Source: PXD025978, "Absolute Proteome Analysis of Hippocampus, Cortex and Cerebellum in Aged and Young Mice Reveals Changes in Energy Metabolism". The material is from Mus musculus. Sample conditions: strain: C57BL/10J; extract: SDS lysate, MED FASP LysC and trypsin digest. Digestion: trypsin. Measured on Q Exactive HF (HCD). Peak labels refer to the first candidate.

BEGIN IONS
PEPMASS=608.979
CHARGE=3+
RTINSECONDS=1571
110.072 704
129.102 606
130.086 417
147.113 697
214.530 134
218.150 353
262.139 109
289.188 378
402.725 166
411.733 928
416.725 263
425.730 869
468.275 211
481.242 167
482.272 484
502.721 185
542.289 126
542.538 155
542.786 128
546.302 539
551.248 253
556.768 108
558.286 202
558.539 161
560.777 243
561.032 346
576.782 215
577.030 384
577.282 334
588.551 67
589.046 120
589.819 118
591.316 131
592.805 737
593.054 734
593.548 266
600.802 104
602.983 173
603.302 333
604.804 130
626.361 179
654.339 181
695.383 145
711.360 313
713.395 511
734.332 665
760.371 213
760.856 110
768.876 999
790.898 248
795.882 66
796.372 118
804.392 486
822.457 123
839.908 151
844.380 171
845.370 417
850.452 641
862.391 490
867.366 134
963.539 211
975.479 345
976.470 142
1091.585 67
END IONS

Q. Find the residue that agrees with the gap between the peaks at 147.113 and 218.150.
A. Gap of 71.037 observed, consistent with residue mass 71.037 for alanine (A).

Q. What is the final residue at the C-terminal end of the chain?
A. Lysine, written K.

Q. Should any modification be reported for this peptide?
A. Nope.

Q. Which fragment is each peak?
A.
147.113 → y1
218.150 → y2
289.188 → y3
734.332 → y7
862.391 → y8
975.479 → y9
556.768 → y10^2
626.361 → b5
713.395 → b6
850.452 → b7
425.730 → b7^2
963.539 → b8
482.272 → b8^2
546.302 → b9^2
589.819 → b10^2
654.339 → b11^2
711.360 → b12^2
768.876 → b13^2
804.392 → b14^2
839.908 → b15^2
129.102 → y1-H2O
130.086 → y1-NH3
844.380 → y8-H2O
845.370 → y8-NH3
695.383 → b6-H2O
416.725 → b7-H2O^2
795.882 → b14-NH3^2
822.457 → a7
603.302 → prec-NH3^3
110.072 → imm(H)

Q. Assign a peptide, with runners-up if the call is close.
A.
* VQRELSHLQSENDAAK (prob. 0.99)

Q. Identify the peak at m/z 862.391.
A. The peak at m/z 862.391 comes from y8, that is, the last 8 residues (QSENDAAK), charge 1+.

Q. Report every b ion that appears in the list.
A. b5, b6, b7, b8, b9, b10, b11, b12, b13, b14 and b15.

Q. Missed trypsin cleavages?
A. The chain stayed uncut after R3, which makes 1.

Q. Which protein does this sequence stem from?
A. Kinesin heavy chain isoform 5A (Kif5a, P33175), residues 466 to 481.